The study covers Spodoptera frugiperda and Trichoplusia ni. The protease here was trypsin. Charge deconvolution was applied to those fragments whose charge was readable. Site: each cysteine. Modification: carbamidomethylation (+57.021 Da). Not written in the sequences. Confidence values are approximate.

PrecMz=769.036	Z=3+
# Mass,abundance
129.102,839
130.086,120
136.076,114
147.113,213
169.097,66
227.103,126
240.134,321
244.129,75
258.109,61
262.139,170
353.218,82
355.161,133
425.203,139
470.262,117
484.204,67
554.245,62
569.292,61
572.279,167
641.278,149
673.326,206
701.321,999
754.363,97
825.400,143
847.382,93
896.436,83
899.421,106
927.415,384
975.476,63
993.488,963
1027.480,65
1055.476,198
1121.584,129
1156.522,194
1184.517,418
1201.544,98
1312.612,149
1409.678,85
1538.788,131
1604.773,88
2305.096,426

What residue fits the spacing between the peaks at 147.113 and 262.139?
Observed 115.026, residue mass 115.027, matched to aspartate (D).

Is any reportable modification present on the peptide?
The answer is no.

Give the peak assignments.
147.113	y1 +K
262.139	y2 +D
425.203	y3 +Y
554.245	y4 +E
641.278	y5 +S
754.363	y6 +L
825.400	y7 +A
896.436	y8 +A
993.488	y9 +P
1121.584	y10 +K
1604.773	y14
572.279	b6
701.321	b7 +E
927.415	b9 +PE
1055.476	b10 +Q
1184.517	b11 +E
1312.612	b12 +K
1409.678	b13 +P
129.102	y1-H2O
130.086	y1-NH3
244.129	y2-H2O
975.476	y9-H2O
673.326	a7
899.421	a9
1027.480	a10
1156.522	a11
2305.096	prec
169.097	internal PA
227.103	internal EP
240.134	internal PAA
258.109	internal EQ
353.218	internal PAAL
355.161	internal PEQ
484.204	internal EPEQ
569.292	internal PAALSE
136.076	Imm-Y

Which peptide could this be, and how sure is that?
- RGETGAEPEQEKPAALSEYDK (confidence 0.99)

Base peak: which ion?
m/z 701.321, ion b7, the first 7 residues (RGETGAE), charge 1+.

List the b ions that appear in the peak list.
b6, b7, b9, b10, b11, b12 and b13.

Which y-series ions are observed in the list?
y1, y2, y3, y4, y5, y6, y7, y8, y9, y10 and y14.

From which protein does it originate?
procollagen-proline 4-dioxygenase (LOC118282117, A0A2H1V446, Spodoptera frugiperda), residues 271 to 291.